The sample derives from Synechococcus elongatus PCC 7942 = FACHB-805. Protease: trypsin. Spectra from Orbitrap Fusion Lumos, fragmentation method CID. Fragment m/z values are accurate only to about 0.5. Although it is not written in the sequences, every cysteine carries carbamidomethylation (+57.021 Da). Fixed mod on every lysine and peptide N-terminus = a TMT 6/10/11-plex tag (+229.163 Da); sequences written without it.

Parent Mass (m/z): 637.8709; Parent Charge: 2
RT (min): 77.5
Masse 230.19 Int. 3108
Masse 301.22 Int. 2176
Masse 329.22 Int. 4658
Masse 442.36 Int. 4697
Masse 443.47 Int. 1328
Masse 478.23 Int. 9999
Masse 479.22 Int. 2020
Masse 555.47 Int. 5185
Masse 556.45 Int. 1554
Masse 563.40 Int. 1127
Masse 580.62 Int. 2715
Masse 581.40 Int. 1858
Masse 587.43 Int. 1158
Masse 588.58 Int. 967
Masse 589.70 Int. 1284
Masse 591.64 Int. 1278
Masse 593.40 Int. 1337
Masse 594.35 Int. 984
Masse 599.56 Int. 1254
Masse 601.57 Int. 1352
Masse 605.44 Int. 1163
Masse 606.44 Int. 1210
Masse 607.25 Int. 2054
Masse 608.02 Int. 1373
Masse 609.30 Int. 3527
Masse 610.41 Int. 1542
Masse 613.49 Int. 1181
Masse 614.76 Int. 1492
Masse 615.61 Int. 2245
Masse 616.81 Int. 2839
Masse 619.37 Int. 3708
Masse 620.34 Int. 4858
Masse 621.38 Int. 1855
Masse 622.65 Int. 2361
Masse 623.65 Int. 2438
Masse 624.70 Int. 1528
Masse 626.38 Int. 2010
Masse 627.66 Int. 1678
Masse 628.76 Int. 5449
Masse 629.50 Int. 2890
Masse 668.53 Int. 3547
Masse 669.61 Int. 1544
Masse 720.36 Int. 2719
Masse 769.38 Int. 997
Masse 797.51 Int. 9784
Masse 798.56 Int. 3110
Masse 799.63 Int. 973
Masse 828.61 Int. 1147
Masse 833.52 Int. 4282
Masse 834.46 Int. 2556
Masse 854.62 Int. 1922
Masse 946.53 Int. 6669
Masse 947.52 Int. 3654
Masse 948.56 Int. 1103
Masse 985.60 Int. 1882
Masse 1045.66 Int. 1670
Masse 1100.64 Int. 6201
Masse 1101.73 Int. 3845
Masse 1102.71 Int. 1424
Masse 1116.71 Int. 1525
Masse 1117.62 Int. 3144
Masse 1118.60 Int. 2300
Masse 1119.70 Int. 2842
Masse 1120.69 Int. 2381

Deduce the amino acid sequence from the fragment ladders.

Given a precursor m/z of 637.8709 and a charge of 2+, the neutral mass equals 1273.727 Da.

Here is the y series, read from the C-terminus and starting from water plus a proton (19.018):
y ion 478.23: +459.21 = residues left unassigned
y ion 607.25: +129.02 = E
y ion 720.36: +113.11 = L/I
y ion 833.52: +113.16 = L/I
y ion 946.53: +113.01 = L/I
What is left from the last y ion to MH+: 328.20 = V with the terminal +229.16

b series from the N-terminal end, starting value H+ (1.007):
b1 329.22: +328.21 = V with the terminal +229.16
b2 442.36: +113.14 = L/I
b3 555.47: +113.11 = L/I
b4 668.53: +113.06 = L/I
b5 797.51: +128.98 = E
b6 854.62: +57.11 = G
b7 985.60: +130.98 = M
b8 1100.64: +115.04 = D
Last b ion to MH+ minus water: 156.08 = R

Matched peptide: VILIEGMDR. Calculated mass: 1273.727 Da. The mass differences alone cannot distinguish L from I.

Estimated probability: 99%
Ion assignments: {"301.22": "a1", "329.22": "b1", "442.36": "b2", "443.47": "b2 iso1", "478.23": "y4", "479.22": "y4 iso1", "555.47": "b3", "556.45": "b3 iso1", "607.25": "y5", "628.76": "precursor-H2O^2", "668.53": "b4", "669.61": "b4 iso1", "720.36": "y6", "797.51": "b5", "798.56": "b5 iso1", "833.52": "y7", "834.46": "y7 iso1", "854.62": "b6", "946.53": "y8", "947.52": "y8 iso1", "985.60": "b7", "1100.64": "b8", "1101.73": "b8 iso1"}